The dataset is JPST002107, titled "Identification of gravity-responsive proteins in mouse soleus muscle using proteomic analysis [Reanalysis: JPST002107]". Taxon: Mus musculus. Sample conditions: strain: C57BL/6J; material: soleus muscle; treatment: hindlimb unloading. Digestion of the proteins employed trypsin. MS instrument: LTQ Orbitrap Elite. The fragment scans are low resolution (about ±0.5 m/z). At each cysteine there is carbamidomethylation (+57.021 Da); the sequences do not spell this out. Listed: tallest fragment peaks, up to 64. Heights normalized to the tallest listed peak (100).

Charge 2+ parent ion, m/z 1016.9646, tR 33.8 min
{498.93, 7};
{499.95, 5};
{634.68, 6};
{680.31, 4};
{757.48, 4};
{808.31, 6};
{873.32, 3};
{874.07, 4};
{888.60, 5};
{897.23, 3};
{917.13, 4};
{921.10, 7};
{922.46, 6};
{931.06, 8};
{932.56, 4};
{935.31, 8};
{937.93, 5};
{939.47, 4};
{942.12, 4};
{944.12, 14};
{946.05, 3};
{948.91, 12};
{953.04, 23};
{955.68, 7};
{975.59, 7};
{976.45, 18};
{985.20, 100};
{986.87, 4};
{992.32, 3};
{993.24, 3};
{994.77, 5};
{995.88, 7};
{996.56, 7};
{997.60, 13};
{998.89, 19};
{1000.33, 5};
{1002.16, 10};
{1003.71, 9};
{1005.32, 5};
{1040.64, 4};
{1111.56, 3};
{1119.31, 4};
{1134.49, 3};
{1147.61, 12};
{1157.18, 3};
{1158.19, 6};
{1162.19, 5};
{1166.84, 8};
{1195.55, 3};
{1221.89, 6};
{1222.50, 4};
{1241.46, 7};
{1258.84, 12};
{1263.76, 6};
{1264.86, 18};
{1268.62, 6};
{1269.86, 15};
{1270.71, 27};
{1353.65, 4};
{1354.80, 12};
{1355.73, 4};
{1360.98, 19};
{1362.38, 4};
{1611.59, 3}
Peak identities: 680.31 (y_5+) | 808.31 (y_6+ +K) | 939.47 (y_7+ +M) | 1040.64 (y_8+ +T) | 1111.56 (y_9+ +A) | 1258.84 (y_10+ +M(ox)) | 937.93 (y_15++) | 1353.65 (b_12+) | 1611.59 (b_14+ +EE) | 944.12 (b_16++ +FQ) | 1241.46 (y_10-NH3+) | 757.48 (b_7-H2O+) | 976.45 (b_9-NH3+)
Ranking:
* SAETEKEM(ox)ATMKEEFQK, probability 99%
Precursor mass error: +0.9 ppm
Bond coverage: 9 of 16
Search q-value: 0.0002